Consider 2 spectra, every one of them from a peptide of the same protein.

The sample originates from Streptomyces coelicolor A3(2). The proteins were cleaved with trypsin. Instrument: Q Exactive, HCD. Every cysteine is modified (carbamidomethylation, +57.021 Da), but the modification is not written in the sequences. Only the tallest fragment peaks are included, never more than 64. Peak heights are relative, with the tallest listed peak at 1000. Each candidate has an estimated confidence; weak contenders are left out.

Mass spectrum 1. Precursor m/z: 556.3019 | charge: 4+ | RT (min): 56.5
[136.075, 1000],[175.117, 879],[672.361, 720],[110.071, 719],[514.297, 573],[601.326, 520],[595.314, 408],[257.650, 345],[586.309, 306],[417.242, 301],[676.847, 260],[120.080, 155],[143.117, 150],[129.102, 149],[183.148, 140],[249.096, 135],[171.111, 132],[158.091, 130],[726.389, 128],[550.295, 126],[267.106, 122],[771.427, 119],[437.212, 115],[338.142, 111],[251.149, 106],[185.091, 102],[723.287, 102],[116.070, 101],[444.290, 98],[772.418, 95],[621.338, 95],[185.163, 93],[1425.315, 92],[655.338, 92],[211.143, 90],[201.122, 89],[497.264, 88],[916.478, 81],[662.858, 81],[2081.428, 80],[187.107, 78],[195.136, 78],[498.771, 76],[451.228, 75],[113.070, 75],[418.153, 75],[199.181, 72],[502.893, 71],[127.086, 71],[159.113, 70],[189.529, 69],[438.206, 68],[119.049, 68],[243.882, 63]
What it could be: {"VAEHLAPRDVTYVVASPLER": 0.99}
Identified fragments: 110.071 -> imm(H), 136.075 -> imm(Y), 143.117 -> a2, 158.091 -> y1-NH3, 171.111 -> b2, 175.117 -> y1, 183.148 -> int(PL-CO), 185.091 -> int(SP), 201.122 -> int(VT), 211.143 -> int(PL), 249.096 -> int(EH-H2O), 251.149 -> int(HL), 257.650 -> y4^2, 267.106 -> int(EH), 338.142 -> int(AEH), 417.242 -> y3, 437.212 -> b4, 451.228 -> int(AEHL), 497.264 -> y4-NH3, 514.297 -> y4, 550.295 -> b5, 586.309 -> b11-H2O^2, 595.314 -> b11^2, 601.326 -> y5, 621.338 -> b6, 655.338 -> y6-NH3, 672.361 -> y6, 676.847 -> b12^2, 726.389 -> b13^2, 771.427 -> y7

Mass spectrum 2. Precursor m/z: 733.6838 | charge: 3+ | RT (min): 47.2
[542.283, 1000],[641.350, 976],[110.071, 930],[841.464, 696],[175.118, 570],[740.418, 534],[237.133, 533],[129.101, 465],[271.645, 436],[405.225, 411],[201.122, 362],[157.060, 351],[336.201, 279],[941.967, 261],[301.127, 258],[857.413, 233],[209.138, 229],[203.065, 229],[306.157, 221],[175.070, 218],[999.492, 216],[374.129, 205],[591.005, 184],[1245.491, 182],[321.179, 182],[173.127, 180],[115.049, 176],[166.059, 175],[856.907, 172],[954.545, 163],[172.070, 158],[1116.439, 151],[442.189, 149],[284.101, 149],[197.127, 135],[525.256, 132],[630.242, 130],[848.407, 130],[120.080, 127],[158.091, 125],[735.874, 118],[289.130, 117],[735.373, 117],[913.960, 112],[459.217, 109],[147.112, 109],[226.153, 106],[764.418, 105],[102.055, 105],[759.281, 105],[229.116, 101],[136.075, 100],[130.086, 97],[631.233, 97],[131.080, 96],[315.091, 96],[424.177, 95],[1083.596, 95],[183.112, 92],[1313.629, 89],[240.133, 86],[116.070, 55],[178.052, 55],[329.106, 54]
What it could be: {"SDNGIQDRDDELTVVHVMR": 0.99}
Identified fragments: 102.055 -> imm(E), 110.071 -> imm(H), 158.091 -> y1-NH3, 172.070 -> int(NG), 173.127 -> int(TV-CO), 175.070 -> a2, 175.118 -> y1, 183.112 -> int(TV-H2O), 201.122 -> int(TV), 203.065 -> b2, 209.138 -> int(VH-CO), 237.133 -> int(VH), 271.645 -> y4^2, 289.130 -> y2-NH3, 306.157 -> y2, 321.179 -> y5^2, 336.201 -> int(VVH), 374.129 -> b4, 405.225 -> y3, 525.256 -> y4-NH3, 542.283 -> y4, 641.350 -> y5, 735.373 -> y12^2, 735.874 -> y12^2 13C, 740.418 -> y6, 841.464 -> y7, 848.407 -> y14-NH3^2, 941.967 -> y16^2, 954.545 -> y8, 1083.596 -> y9, 1116.439 -> b10, 1245.491 -> b11

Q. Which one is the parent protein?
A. Phosphoglycerate mutase (SCO4470, Q9F2R9).

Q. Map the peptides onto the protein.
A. SDNGIQDRDDELTVVHVMR (2-20), VAEHLAPRDVTYVVASPLER (51-70).

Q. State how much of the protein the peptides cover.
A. The coverage comes to 39 of 233 residues, or 17%.